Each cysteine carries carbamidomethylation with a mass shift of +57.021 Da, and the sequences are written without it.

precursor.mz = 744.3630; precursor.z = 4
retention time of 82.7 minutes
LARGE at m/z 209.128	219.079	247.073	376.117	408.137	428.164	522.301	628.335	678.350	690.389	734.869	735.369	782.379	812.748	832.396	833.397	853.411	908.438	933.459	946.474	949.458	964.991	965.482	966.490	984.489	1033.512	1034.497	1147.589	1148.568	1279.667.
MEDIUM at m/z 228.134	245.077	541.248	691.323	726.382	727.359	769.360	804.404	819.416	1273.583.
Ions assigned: y6 (691.32), y7 (804.40), y8 (933.46), y9 (1034.50), y10 (1147.59), y12^2+ (678.35), y16^2+ (908.44), y17^2+ (964.99), y18^2+ (1033.51), y22^3+ (812.75), b2 (247.07), b3 (376.12), a2 (219.08), internal DE (245.08), internal DEY (408.14)
Proposed sequence: MDEYVASLHLPTFDAHLTELTDEQAK
Confidence: 0.90
Close rivals: none in contention
Molecular formula: C131H200N32O45S
Calculated mass: 2973.4066 Da
Precursor mass error: +5.5 ppm
Share of listed intensity explained: 47%
Cleavages seen: 12 of 25
Source protein: Putative adenosylhomocysteinase 3 (Ahcyl2, Q68FL4)
Position in protein: 571-596
Protein's organism: Mus musculus
Measured neutral mass: 2973.423 Da
Residues whose order the peaks leave open: M1-D2, V5-L8, P11-D14, A15-H16, T21-K26

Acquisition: Material from Mus musculus was analysed. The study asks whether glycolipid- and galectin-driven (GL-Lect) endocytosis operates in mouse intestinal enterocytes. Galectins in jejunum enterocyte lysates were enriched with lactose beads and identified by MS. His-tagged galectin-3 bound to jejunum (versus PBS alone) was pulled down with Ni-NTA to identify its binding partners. Sample details: strain: C57BL/6; material: jejunum enterocytes. Digestion of the proteins employed trypsin. Fragmentation type: HCD.